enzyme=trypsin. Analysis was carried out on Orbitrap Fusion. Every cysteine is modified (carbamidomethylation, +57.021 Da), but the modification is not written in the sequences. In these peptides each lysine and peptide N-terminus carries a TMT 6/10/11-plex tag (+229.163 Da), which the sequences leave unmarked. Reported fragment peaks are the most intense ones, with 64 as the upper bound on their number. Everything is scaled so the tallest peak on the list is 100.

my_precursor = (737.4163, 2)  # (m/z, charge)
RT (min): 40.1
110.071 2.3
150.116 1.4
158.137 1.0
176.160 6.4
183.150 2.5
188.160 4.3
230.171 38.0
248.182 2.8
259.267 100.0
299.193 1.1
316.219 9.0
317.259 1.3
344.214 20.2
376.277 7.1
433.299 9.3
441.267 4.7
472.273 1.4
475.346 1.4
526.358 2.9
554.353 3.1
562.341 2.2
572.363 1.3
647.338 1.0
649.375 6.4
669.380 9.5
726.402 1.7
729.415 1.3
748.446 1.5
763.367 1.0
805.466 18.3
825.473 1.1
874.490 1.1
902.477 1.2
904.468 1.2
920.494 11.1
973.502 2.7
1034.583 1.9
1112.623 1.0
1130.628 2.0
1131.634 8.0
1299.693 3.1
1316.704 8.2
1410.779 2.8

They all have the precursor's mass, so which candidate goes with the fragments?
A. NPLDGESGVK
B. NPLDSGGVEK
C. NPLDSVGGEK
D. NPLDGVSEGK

D = NPLDGVSEGK. Matching the b and y ions to the spectrum gives 11 for A, 8 for B, 9 for C and 14 for D.

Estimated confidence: confident
Fragment annotation: 230.17 -> cleaved tag | 316.22 -> a_1 | 344.21 -> b_1 | 376.28 -> y_1 | 433.30 -> y_2 | 441.27 -> b_2 | 526.36 -> a_3 | 554.35 -> b_3 | 562.34 -> y_3 | 649.38 -> y_4 | 669.38 -> b_4 | 726.40 -> b_5 | 748.45 -> y_5 | 805.47 -> y_6 | 825.47 -> b_6 | 902.48 -> y_7-H2O | 920.49 -> y_7 | 1112.62 -> y_9-H2O | 1130.63 -> y_9